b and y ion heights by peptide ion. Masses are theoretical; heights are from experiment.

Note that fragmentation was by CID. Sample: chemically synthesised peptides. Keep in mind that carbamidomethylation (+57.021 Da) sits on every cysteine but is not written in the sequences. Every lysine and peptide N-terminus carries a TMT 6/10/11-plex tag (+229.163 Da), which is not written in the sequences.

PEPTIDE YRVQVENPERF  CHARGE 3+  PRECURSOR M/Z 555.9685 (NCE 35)
275.171 133 b2++
322.187 333 y2
388.734 133 b4++
438.269 133 b5++
502.790 999 b6++
548.283 266 y4
549.335 200 b2
559.811 533 b7++
608.338 67 b8++
662.326 466 y5
672.859 932 b9++
791.368 200 y6
890.437 67 y7

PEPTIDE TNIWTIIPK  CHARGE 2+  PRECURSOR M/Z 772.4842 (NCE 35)
331.218 28 b1
376.276 166 y1
400.776 888 y5++
445.261 111 b2
473.328 999 y2
558.345 194 b3
586.413 194 y3
699.497 111 y4
744.424 444 b4
800.544 111 y5
845.472 139 b5
958.556 250 b6
986.624 166 y6
1071.640 500 b7

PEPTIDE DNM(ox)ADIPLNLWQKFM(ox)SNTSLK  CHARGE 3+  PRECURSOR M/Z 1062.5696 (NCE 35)
376.276 400 y1
792.340 799 b5
878.514 200 y6
905.424 599 b6
1007.545 400 b13++
1025.550 599 y7
1036.074 599 y13++
1081.079 200 b14++
1141.143 799 y15++
1198.113 999 b16++
1255.198 200 y17++
1405.717 400 b20++

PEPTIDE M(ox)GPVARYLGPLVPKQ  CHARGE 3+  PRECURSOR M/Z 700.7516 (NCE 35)
601.387 999 y3
630.348 250 b4
750.434 500 b12++
862.525 500 y14++

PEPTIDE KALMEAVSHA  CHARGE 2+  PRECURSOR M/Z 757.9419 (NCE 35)
227.114 50 y2
314.146 140 y3
413.214 30 y4
429.213 10 y8++
484.251 50 y5
516.320 390 b5++
551.838 480 b6++
587.428 170 b1
601.373 579 b7++
613.294 60 y6
644.889 759 b8++
658.465 90 b2
713.418 999 b9++
744.334 40 y7
771.549 50 b3
857.419 40 y8
902.590 80 b4
928.456 60 y9
1031.632 180 b5
1102.669 200 b6
1201.738 480 b7
1288.770 340 b8

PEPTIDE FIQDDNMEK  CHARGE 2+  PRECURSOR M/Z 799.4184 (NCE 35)
375.704 20 y4++
376.276 330 y1
377.239 380 b1
490.323 270 b2
505.318 140 y2
618.381 230 b3
636.359 150 y3
733.408 959 b4
750.402 999 y4
848.435 949 b5
865.429 799 y5
962.478 150 b6
980.456 290 y6
1093.519 120 b7
1108.514 290 y7
1221.598 350 y8
1222.561 420 b8

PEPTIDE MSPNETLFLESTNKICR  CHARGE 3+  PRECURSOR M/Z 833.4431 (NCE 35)
335.150 97 y2
361.211 290 b1
403.249 64 y4++
448.243 516 b2
618.832 129 y8++
805.492 741 y4
855.974 226 y12++
889.429 451 b6
919.534 258 y5
977.517 97 y14++
1002.513 580 b7
1020.582 258 y6
1026.043 935 y15++
1069.559 580 y16++
1082.590 322 b15++
1107.614 516 y7
1149.581 483 b8
1162.605 999 b16++
1236.657 451 y8
1262.665 129 b9
1349.741 419 y9
1391.708 290 b10
1478.740 32 b11
1496.809 226 y10
1609.893 64 y11
1710.941 64 y12

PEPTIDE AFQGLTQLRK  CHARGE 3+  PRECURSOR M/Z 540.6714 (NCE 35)
188.642 38 y1++
301.207 230 b1
376.276 500 y1
387.263 38 y4++
437.787 77 y5++
448.276 192 b2
494.329 38 y6++
522.840 307 y7++
576.334 230 b3
586.869 307 y8++
622.869 307 b9++
633.356 653 b4
660.404 999 y9++
746.440 500 b5
847.488 192 b6
975.546 77 b7

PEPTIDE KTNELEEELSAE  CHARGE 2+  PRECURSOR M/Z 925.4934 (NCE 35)
587.428 180 b1
651.869 370 b7++
688.476 10 b2
716.390 999 b8++
772.932 769 b9++
802.519 90 b3
816.448 819 b10++
851.967 200 b11++
931.561 30 b4
1044.645 60 b5
1173.688 80 b6
1302.731 60 b7
1431.773 60 b8
1544.857 20 b9

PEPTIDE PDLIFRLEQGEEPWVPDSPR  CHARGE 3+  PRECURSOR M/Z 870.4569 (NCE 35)
272.172 20 y2
359.204 440 y3
442.250 310 b2
477.246 20 y8++
486.297 60 b6++
542.839 10 b7++
555.334 90 b3
571.283 240 y5
607.361 170 b8++
668.418 100 b4
670.352 70 y6
671.390 90 b9++
698.828 10 y12++
699.901 50 b10++
763.350 20 y13++
764.422 440 b11++
815.486 160 b5
819.892 20 y14++
828.943 430 b12++
856.431 40 y7
877.470 150 b13++
897.942 20 y15++
953.484 549 y8
970.509 500 b14++
971.588 230 b6
1020.044 739 b15++
1028.018 70 y17++
1068.570 30 b16++
1082.526 110 y9
1084.672 679 b7
1126.083 999 b17++
1142.074 40 y19++
1169.599 40 b18++
1211.569 30 y10
1213.714 50 b8
1218.126 50 b19++
1268.591 40 y11
1341.773 20 b9
1396.649 40 y12
1398.794 20 b10
1527.837 40 b11
1638.776 20 y14
1656.879 90 b12

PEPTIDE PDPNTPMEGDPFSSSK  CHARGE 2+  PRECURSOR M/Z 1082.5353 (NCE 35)
376.276 30 y1
442.250 480 b2
463.308 20 y2
550.340 40 y3
637.372 40 y4
653.346 30 b4
754.393 60 b5
784.440 10 y5
813.388 40 y13++
851.446 10 b6
861.914 10 y14++
881.493 999 y6
982.487 30 b7
996.520 30 y7
1053.541 110 y8
1111.529 70 b8
1168.551 20 b9
1182.584 20 y9
1283.578 599 b10
1410.677 130 y11
1511.725 30 y12
1527.699 20 b12
1722.821 360 y14
1788.795 10 b15

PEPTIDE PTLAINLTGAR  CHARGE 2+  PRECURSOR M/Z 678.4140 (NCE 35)
246.156 16 y2
303.178 48 y3
327.223 16 b1
404.225 95 y4
428.271 380 b2
517.309 111 y5
541.355 523 b3
612.392 936 b4
631.352 349 y6
725.476 587 b5
744.436 476 y7
815.473 999 y8
839.519 761 b6
928.557 444 y9
952.603 412 b7
1029.605 317 y10
1053.651 270 b8
1110.672 127 b9
1181.709 365 b10

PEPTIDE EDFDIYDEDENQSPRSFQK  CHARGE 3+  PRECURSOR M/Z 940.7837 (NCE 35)
359.213 90 b1
376.276 120 y1
474.240 470 b2
496.298 120 y6++
504.334 70 y2
539.814 80 y7++
603.843 70 y8++
621.308 80 b3
651.403 90 y3
660.865 320 y9++
725.386 949 y10++
736.335 999 b4
738.435 230 y4
782.899 210 y11++
847.421 709 y12++
849.419 310 b5
894.536 20 y5
904.934 150 y13++
986.466 160 y14++
991.589 120 y6
1012.482 190 b6
1041.958 30 b15++
1043.008 679 y15++
1078.621 80 y7
1085.474 30 b16++
1100.521 90 y16++
1127.509 699 b7
1159.008 50 b17++
1174.056 879 y17++
1206.679 20 y8
1223.038 120 b18++
1231.569 300 y18++
1256.552 140 b8
1320.722 40 y9
1371.579 460 b9
1449.765 40 y10
1500.622 110 b10
1564.792 20 y11
1614.665 30 b11
1693.834 20 y12
1742.723 30 b12
1808.861 10 y13
1829.755 20 b13
1971.925 10 y14